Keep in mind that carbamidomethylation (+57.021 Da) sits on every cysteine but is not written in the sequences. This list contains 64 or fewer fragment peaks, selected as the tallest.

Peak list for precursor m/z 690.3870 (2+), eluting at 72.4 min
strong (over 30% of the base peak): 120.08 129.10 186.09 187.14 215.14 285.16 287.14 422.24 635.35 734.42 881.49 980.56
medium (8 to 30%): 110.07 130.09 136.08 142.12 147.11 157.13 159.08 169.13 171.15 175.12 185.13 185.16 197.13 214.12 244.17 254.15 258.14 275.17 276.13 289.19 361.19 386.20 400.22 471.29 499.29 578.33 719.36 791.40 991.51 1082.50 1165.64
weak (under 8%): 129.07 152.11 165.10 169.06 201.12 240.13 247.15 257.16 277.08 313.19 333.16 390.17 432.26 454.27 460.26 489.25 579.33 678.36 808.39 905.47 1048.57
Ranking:
#1 LTGQVFVGGVFQK | 99%
Modified residues: none
Molecular formula: C65H102N16O17
Share of listed intensity explained: 74%
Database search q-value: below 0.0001
Organism: Solanum lycopersicum
Precursor neutral mass: 1378.759 Da
Stretches of unproven order: L1-T2, G3-Q4, G9-V10
Labelled peaks:
mz,ion
635.35,y6
881.49,y8
187.14,a2
120.08,imm F
422.24,y3
734.42,y7
215.14,b2
980.56,y9
186.09,int(GQ)
129.10,y1-H2O
287.14,int(TGQ)
285.16,int(GQV)
147.11,y1
1165.64,y11
275.17,y2
400.22,b4
258.14,y2-NH3
276.13,int(FQ)
361.19,int(FVGG)
130.09,y1-NH3
578.33,y5
244.17,a3
214.12,int(VGG)
386.20,int(TGQV)
254.15,b3-H2O
471.29,a5
197.13,b2-H2O
159.08,int(TG)
499.29,b5
247.15,int(VF)
257.16,y2-H2O
313.19,int(VGGV)

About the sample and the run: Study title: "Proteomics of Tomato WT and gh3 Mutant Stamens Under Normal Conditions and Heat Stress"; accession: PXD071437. The origin of the sample is Solanum lycopersicum. Stamens ground, lysed in SDT buffer, FASP tryptic digestion, nano-UPLC coupled to Q Exactive Plus orbitrap mass spectrometer. Conditions of this sample: strain: Micro-Tom; material: stamens from 10 mm floral buds. Peptides were produced with trypsin as the protease.